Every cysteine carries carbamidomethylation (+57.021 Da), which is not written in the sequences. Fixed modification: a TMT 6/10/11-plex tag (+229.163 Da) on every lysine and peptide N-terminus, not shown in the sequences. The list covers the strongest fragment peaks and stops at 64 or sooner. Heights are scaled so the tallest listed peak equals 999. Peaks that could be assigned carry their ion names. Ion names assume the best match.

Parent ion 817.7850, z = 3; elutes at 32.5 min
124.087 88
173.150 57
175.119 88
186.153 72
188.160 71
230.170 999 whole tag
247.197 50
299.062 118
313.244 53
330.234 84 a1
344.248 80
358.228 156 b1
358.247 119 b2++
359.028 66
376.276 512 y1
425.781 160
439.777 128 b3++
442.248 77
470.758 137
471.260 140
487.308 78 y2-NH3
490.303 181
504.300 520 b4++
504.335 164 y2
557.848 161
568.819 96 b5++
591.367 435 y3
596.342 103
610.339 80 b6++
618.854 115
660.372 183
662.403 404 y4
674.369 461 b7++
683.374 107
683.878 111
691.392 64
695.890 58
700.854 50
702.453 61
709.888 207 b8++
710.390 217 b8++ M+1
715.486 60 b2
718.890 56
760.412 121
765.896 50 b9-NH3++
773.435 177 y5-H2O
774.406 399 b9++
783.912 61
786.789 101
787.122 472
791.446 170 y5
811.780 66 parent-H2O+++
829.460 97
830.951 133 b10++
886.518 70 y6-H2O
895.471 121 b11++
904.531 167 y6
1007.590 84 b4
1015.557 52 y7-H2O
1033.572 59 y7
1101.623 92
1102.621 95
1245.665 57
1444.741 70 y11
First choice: QKYEET(-h2o)QAELEASQK, 0.80; QKYEE(-h2o)TQAELEASQK, 0.05
Protein match: Myosin-4 (Myh4, Q5SX39) | Species: Mus musculus

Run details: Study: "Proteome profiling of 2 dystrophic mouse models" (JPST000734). Sample species: Mus musculus. Recorded for this sample: strain: C57BL/6 background; material: tibialis anterior muscle; health: mixed: healthy and Duchenne muscular dystrophy models; multiplexed genotypes: wild type, mdx, mdx52 (3 mice each); fraction: IEF fraction 71. The proteins underwent trypsin digestion. Setup: Q Exactive, HCD.